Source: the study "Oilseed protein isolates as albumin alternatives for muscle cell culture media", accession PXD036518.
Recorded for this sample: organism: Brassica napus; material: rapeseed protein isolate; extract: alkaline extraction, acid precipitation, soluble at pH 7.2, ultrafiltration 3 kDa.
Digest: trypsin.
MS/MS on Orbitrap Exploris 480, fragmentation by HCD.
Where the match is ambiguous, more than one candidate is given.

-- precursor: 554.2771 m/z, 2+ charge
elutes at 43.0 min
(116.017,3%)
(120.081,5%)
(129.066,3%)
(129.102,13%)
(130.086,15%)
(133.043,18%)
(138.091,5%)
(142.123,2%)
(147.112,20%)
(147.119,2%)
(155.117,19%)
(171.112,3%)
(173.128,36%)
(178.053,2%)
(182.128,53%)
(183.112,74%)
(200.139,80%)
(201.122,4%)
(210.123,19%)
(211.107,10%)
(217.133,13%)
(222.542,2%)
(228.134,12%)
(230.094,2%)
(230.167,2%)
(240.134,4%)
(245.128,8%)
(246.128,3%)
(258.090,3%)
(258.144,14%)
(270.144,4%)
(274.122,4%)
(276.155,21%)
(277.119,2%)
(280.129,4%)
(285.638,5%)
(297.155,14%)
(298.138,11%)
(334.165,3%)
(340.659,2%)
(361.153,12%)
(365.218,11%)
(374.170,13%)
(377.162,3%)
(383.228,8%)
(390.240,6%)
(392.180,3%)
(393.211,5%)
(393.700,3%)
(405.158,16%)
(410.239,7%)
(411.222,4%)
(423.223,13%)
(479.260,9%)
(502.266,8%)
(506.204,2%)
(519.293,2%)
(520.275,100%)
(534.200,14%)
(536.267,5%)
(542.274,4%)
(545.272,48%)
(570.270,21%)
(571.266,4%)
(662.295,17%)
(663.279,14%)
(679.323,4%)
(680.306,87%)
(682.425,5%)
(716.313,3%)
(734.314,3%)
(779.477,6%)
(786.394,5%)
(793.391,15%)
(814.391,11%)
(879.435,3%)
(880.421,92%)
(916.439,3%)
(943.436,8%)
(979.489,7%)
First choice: QVSIC(cam)PFQ(deam)K (almost certain)
Chemical formula: C49H78N12O15S; Theoretical neutral mass: 1106.5430 Da; Precursor mass error: -3.1 ppm; Explained intensity: 80%; Bonds covered: 8 of 8; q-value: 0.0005; Order not shown by the fragments: none
What each peak is:
immonium F	120.081
y1-H2O	129.102
y1-NH3	130.086
immonium C(cam)	133.043
y1	147.112
int SI-CO	173.128
int SI-H2O	183.112
a2	200.139
int SI	201.122
b2-H2O	210.123
b2-NH3	211.107
int PF-CO	217.133
b2	228.134
int C(cam)P-CO	230.094
int PF	245.128
int IC(cam)-CO	246.128
int C(cam)P	258.090
y2-H2O	258.144
int IC(cam)	274.122
y2	276.155
int FQ(deam)	277.119
b3-H2O	297.155
b3-NH3	298.138
y5 2+	340.659
int SIC(cam)	361.153
int PFQ(deam)	374.170
int C(cam)PF	405.158
b4-H2O	410.239
b4-NH3	411.222
y3	423.223
y4-H2O	502.266
y4	520.275
int C(cam)PFQ(deam)	534.200
prec-H2O 2+	545.272
b5-H2O	570.270
y5-NH3	663.279
y5	680.306
y6	793.391
b7-H2O	814.391
y7	880.421
b8-H2O	943.436
y8	979.489